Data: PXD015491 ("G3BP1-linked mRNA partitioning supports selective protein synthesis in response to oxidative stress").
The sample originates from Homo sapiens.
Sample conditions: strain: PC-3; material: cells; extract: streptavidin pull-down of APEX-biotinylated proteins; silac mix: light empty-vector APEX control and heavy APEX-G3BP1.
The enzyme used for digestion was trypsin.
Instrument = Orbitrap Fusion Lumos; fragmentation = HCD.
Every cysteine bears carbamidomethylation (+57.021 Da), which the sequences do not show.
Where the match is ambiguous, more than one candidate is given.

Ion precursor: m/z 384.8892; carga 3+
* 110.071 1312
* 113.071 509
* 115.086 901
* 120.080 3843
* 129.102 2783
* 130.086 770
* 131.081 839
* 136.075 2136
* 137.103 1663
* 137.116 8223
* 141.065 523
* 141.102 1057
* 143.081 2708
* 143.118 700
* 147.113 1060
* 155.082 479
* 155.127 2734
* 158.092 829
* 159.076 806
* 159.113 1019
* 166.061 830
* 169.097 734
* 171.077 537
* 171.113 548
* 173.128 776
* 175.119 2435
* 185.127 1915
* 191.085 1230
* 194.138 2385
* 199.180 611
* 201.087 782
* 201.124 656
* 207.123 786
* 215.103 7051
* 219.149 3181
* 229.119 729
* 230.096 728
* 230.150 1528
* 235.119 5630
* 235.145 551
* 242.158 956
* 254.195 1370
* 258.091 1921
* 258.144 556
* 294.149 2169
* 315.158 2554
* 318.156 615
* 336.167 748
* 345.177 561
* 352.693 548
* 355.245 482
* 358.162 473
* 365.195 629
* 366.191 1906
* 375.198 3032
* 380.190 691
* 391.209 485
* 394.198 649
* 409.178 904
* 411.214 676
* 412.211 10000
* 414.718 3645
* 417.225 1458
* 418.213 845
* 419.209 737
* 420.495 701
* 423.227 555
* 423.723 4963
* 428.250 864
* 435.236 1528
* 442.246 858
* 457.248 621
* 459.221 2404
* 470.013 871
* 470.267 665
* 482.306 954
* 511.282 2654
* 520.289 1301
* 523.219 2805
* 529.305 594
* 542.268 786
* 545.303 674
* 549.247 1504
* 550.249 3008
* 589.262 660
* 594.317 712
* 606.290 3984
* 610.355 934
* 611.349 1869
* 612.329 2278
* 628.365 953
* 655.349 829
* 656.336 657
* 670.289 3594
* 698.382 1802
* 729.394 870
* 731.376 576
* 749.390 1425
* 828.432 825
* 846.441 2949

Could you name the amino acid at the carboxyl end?
Lysine, symbol K.

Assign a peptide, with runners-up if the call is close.
IGK[Label:13C(6)15N(2)]PHTVPCK[Label:13C(6)15N(2)]
Confidence: very high

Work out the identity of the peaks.
ion	m/z
y1	155.13
y2	315.16
y3	412.21
y4	511.28
y5	612.33
y6	749.39
y6^2+	375.20
y7	846.44
y7^2+	423.72
y9^2+	520.29
b2	171.11
y1-H2O	137.12
y3-H2O	394.20
y5-H2O	594.32
y6-H2O	731.38
y6-H2O^2+	366.19
y7-H2O	828.43
y7-H2O^2+	414.72
a2	143.12
int. PHT-H2O	318.16
int. PHT	336.17
int. GK[Label:13C(6)15N(2)]PH	428.25
int. PHTV	435.24
Imm-H	110.07

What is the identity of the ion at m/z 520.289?
Ion y9^2+ is the peak at m/z 520.289: the last 9 residues (GKPHTVPCK), charge 2+.

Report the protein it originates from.
Small ribosomal subunit protein uS5 (RPS2, P15880), residues 174 to 183.

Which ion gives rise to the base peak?
m/z 412.211 is y3: the last 3 residues (PCK), charge 1+.

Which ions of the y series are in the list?
y1, y2, y3, y4, y5, y6, y7 and y9.